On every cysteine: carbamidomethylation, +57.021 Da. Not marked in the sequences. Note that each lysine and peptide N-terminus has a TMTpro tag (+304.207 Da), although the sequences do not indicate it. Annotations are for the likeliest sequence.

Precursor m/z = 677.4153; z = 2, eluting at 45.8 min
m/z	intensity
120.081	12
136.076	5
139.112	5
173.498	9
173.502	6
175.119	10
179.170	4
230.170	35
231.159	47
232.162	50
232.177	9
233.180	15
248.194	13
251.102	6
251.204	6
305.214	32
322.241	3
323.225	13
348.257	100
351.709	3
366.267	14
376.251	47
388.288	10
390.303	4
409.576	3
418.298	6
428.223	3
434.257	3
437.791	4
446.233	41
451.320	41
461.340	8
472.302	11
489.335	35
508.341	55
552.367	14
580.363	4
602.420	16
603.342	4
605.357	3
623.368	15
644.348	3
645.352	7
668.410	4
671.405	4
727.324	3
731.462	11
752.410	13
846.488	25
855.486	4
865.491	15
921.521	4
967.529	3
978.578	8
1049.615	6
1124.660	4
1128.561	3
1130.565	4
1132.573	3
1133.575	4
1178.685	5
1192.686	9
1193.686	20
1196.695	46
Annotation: 451.320 y1 | 508.341 y2 | 623.368 y3 | 752.410 y4 | 865.491 y5 | 978.578 y6 | 376.251 b1 | 489.335 b2 | 602.420 b3 | 731.462 b4 | 846.488 b5 | 605.357 y3-H2O | 348.257 a1 | 461.340 a2 | 668.410 p-H2O^2+ | 305.214 cleaved tag
Best match: ALLEDGK, probability 99%
Modified residues: only the fixed ones | Monoisotopic mass: 1352.8161 Da | Mass error: -0.0 ppm | Matched intensity: 46% | Bonds covered: 6 of 6 | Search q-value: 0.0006

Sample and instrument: The sample under study is from Rattus norvegicus. The sample: material: whole brain. Protease: trypsin. Setup: Orbitrap Fusion, HCD.